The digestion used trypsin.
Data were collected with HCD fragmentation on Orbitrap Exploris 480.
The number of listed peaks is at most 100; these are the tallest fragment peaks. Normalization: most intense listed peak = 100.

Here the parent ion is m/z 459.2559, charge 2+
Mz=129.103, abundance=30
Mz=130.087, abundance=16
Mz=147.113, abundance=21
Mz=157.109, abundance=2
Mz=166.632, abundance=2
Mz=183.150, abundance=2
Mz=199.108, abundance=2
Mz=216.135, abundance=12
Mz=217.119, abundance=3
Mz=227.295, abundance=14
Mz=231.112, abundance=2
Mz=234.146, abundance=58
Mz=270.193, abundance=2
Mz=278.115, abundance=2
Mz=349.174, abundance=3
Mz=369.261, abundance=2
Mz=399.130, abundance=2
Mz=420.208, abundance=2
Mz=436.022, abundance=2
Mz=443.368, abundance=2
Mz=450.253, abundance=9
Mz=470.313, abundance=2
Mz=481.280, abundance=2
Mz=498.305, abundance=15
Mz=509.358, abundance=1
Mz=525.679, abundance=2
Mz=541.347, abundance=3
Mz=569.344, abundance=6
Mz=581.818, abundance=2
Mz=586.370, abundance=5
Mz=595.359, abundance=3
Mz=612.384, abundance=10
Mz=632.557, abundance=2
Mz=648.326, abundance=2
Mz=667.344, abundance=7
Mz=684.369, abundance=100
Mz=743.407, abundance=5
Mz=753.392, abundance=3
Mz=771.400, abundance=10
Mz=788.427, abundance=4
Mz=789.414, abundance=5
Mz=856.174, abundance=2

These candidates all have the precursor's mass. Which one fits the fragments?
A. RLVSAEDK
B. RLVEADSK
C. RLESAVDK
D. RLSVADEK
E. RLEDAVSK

Option B. b and y ions matched in the spectrum: 5 for A, 11 for B, 4 for C, 4 for D and 6 for E.

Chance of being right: 99%
Explained peaks: 684.369 b6 | 234.146 y2 | 129.103 y1-H2O | 147.113 y1 | 130.087 y1-NH3 | 498.305 b4 | 216.135 y2-H2O | 771.400 b7 | 450.253 prec-H2O^2 | 667.344 b6-NH3 | 569.344 b5 | 743.407 a7 | 541.347 a5 | 217.119 y2-NH3 | 349.174 y3 | 753.392 b7-H2O | 270.193 b2 | 369.261 b3 | 420.208 y4 | 470.313 a4 | 481.280 b4-NH3 | 648.326 y6